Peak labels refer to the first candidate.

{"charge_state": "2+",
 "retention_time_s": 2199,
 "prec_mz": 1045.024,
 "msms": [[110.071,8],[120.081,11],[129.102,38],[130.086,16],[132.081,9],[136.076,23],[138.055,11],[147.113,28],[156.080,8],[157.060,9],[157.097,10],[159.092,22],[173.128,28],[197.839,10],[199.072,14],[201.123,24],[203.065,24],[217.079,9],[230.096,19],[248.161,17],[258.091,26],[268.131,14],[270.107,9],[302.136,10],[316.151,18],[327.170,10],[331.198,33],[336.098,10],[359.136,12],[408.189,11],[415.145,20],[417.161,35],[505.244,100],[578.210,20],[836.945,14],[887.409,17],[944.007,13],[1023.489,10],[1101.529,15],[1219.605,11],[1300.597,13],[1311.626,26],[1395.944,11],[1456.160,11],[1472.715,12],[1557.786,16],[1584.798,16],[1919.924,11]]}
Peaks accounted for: 505.244 y4; 129.102 y1-H2O; 417.161 b4; 147.113 y1; 203.065 b2; 316.151 int DIS; 248.161 y2; 1584.798 b14; 130.086 y1-NH3; 836.945 y14^2; 944.007 y16^2; 359.136 int PC(cam)T; 408.189 y3; 302.136 b3
Ranked matches:
#1 SDVDISINTRPIC(cam)IPC(cam)TK, fairly high, 90%
PTMs: carbamidomethylation on C13 and carbamidomethylation on C16; Elemental formula: C87H149N25O30S2; Monoisotopic mass: 2088.0344 Da; Source protein: C3/C5 convertase (LOC106602980, A0A1S3RH23); Species: Salmo salar; Order not fixed by the main ion series: S1-D2, I5-I14

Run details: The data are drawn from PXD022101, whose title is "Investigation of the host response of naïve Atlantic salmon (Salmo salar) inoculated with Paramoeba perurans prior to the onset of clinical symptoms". The sample material stems from Salmo salar. Sample details: material: blood serum. Peptides were produced with trypsin as the protease. Mass spectrometer Q Exactive, fragmentation HCD.